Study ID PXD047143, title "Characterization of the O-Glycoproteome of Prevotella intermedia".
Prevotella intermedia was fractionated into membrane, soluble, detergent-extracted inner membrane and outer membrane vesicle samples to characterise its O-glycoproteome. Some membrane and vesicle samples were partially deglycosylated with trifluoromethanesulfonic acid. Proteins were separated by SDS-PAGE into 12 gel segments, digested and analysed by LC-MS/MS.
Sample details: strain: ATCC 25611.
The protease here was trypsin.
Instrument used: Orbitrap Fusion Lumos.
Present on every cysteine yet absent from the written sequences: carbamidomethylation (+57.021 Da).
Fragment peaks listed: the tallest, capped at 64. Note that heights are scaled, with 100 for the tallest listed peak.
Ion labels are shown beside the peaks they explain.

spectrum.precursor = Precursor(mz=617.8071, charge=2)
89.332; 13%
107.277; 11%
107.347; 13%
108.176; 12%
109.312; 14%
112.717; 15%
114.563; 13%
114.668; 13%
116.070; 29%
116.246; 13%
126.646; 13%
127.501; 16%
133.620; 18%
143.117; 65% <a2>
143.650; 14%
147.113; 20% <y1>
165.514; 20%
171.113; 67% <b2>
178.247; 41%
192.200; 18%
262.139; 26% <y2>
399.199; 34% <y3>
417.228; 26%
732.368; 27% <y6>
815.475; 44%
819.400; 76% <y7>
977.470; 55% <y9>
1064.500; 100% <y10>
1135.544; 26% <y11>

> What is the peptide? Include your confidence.
VASSASIGYHDK
Assignment confidence: near certain

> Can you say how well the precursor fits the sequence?
Error +0.6 ppm vs. calculated m/z 617.8068.

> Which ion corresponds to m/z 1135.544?
m/z 1135.544: y11, the last 11 residues (ASSASIGYHDK), charge 1+.

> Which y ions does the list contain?
y1, y2, y3, y6, y7, y9, y10 and y11.

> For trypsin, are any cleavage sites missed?
Missed cleavages: none.